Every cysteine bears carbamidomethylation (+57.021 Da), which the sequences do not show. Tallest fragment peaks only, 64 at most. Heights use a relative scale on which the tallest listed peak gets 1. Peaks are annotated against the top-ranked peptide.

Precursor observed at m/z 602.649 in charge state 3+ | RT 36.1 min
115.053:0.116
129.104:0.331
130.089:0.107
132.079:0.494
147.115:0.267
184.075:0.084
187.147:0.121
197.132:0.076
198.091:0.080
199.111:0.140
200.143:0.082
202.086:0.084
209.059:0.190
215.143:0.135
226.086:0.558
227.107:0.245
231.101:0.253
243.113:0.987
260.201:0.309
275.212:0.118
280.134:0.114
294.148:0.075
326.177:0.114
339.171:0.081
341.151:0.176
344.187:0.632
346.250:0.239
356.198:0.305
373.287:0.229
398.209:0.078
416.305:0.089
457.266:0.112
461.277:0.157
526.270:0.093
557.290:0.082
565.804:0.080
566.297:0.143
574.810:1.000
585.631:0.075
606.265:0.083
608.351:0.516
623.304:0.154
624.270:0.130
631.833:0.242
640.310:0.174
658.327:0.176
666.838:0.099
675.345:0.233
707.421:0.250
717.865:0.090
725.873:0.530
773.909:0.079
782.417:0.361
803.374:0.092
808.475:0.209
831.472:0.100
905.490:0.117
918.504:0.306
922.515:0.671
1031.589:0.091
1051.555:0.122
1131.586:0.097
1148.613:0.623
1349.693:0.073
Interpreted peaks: 147.12: y1, 260.20: y2, 416.31: y3, 200.14: y3-NH3²⁺, 226.09: b2-H2O
Assignment: NEEWVPENTKYRIK
Match probability: 45%
Also possible: NQLNEDYKTVNNLLK - 25%

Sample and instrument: The biological source of the sample is Homo sapiens. These are HCD spectra.